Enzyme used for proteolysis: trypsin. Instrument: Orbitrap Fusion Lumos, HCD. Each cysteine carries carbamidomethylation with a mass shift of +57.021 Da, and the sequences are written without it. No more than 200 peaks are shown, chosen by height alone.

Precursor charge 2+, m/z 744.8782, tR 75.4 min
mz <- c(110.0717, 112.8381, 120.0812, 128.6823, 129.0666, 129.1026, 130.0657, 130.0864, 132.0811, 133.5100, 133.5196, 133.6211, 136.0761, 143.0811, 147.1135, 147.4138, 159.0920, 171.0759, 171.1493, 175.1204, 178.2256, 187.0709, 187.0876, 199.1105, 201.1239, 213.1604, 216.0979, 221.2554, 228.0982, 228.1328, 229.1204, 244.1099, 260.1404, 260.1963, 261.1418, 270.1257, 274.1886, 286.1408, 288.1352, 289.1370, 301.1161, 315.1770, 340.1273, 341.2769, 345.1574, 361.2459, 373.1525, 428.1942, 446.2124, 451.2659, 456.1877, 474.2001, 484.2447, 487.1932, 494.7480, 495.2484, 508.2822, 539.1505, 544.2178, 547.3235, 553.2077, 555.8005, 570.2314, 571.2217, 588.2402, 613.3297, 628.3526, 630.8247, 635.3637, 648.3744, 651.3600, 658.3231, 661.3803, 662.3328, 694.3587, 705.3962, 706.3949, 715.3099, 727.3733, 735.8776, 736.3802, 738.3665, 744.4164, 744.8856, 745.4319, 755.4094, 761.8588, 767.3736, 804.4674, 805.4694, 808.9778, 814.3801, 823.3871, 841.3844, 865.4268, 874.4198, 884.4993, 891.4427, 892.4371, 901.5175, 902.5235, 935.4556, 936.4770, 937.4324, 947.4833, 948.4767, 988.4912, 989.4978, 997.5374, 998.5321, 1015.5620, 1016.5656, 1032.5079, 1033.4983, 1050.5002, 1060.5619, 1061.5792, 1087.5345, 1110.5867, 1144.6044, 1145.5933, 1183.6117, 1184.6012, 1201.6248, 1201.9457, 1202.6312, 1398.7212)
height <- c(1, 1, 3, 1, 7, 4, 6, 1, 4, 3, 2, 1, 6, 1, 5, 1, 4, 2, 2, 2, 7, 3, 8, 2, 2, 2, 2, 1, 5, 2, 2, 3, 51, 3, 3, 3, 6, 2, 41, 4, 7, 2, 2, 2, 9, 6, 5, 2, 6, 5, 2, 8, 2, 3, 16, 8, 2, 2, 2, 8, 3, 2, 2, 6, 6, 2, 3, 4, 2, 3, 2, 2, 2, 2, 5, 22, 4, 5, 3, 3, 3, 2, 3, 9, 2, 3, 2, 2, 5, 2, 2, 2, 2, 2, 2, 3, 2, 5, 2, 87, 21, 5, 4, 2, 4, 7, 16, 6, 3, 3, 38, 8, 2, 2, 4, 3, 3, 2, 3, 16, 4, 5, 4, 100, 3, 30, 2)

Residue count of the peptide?
It contains 13 residues.

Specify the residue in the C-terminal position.
That is lysine (K).

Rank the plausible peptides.
1. TWGENPVGTWTLK (confidence 0.99)

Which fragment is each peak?
* 129.1026 = y1-H2O
* 130.0864 = y1-NH3
* 147.1135 = y1
* 159.0920 = Imm-W
* 187.0709 = GE internal
* 244.1099 = WG internal
* 260.1404 = a2
* 260.1963 = y2
* 261.1418 = a2+i
* 270.1257 = b2-H2O
* 288.1352 = b2
* 289.1370 = b2+i
* 301.1161 = GEN internal
* 345.1574 = b3
* 361.2459 = y3
* 373.1525 = WGE internal
* 451.2659 = y8^2
* 456.1877 = b4-H2O
* 474.2001 = b4
* 487.1932 = WGEN internal
* 508.2822 = y9^2
* 547.3235 = y4
* 570.2314 = b5-H2O
* 571.2217 = b5-NH3
* 588.2402 = b5
* 648.3744 = y5
* 694.3587 = y12^2
* 705.3962 = y6
* 706.3949 = y6+i
* 735.8776 = p-H2O^2
* 736.3802 = p-H2O^2+i
* 744.8856 = p^2
* 804.4674 = y7
* 805.4694 = y7+i
* 841.3844 = b8
* 884.4993 = y8-NH3
* 901.5175 = y8
* 902.5235 = y8+i
* 998.5321 = y9-NH3
* 1015.5620 = y9
* 1016.5656 = y9+i
* 1144.6044 = y10
* 1183.6117 = y11-H2O
* 1201.6248 = y11
* 1202.6312 = y11+i

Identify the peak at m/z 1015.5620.
m/z 1015.5620: y9, the last 9 residues (NPVGTWTLK), charge 1+.

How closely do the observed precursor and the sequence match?
The error is +0.7 ppm, given a calculated m/z of 744.8777.

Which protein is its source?
Neuroendocrine convertase 1 (Pcsk1, P63239), residues 558 to 570.